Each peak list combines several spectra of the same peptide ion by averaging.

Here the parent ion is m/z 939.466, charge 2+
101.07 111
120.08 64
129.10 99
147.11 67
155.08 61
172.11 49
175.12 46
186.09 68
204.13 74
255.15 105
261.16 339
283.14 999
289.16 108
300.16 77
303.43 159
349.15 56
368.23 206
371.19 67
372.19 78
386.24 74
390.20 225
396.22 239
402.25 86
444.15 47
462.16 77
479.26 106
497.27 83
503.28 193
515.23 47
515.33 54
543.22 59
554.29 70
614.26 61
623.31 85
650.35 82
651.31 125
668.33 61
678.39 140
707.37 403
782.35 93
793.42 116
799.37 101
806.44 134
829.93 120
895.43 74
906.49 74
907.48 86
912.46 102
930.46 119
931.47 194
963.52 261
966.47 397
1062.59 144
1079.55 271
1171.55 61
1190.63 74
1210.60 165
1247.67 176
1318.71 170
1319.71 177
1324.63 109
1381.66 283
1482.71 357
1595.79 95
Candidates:
* PGQITGNMIC[Carbamidomethyl]VGFLEGGK (confidence 99%)
Elemental formula: C81H132N22O25S2
Calculated mass: 1876.9175 Da
Interpreted peaks:
- 101.07: Q immonium
- 120.08: F immonium
- 129.10: y1-18
- 147.11: y1
- 155.08: b2
- 186.09: internal GQ
- 204.13: y2
- 255.15: a3
- 261.16: y3
- 283.14: b3
- 300.16: internal LEG
- 368.23: a4
- 372.19: y4-18
- 390.20: y4
- 396.22: b4
- 479.26: b5-18
- 497.27: b5
- 503.28: y5
- 554.29: b6
- 650.35: y6
- 651.31: b7-17
- 668.33: b7
- 707.37: y7
- 782.35: b8-17
- 799.37: b8
- 806.44: y8
- 895.43: b9-17
- 912.46: b9
- 930.46: precursor-18(2+)
- 966.47: y9
- 1079.55: y10
- 1171.55: b11
- 1210.60: y11
- 1324.63: y12
- 1381.66: y13
- 1482.71: y14
- 1595.79: y15

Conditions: Sample origin: Escherichia coli. The method of fragmentation was HCD.